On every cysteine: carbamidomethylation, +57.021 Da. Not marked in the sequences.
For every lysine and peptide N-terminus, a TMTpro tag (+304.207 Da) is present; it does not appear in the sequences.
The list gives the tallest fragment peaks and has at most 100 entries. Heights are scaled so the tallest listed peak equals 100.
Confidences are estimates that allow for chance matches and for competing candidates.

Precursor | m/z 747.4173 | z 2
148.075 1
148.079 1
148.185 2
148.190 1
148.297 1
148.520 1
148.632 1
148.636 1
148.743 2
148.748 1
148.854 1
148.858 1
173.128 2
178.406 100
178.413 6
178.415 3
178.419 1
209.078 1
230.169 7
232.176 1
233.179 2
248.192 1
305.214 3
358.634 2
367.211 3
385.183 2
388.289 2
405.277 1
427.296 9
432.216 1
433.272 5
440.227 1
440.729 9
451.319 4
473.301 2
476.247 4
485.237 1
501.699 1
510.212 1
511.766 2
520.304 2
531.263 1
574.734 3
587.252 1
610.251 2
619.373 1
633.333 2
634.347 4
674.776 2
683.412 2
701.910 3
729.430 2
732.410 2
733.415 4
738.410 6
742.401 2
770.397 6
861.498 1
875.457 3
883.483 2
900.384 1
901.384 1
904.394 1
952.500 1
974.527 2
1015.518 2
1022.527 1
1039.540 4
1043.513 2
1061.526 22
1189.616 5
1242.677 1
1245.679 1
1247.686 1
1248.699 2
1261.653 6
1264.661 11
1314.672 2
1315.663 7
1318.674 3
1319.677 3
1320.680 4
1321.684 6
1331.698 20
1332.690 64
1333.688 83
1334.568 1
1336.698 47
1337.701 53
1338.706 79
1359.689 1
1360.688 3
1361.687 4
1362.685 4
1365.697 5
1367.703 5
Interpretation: QSVELCK, carrying a sodium ion in place of a proton (+21.982 Da) at an undetermined site
Estimated confidence: 40%
Neutral mass: 1492.820 Da
Annotated peaks:
whole tag 305.21
a1+ 405.28
b1+ 433.27
y1+ 451.32
b2+ 520.30
b3+ 619.37
prec-H2O++ 738.41
a4+ 742.40
b4+ 770.40
y4+ 875.46
b5+ 883.48
y5+ 974.53
a6+ 1015.52
b6+ 1043.51

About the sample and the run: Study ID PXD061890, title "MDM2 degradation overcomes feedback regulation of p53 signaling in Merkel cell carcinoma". The material is from Homo sapiens. The sample was digested using trypsin. Instrument used: Orbitrap Fusion Lumos. Fragmentation used: HCD.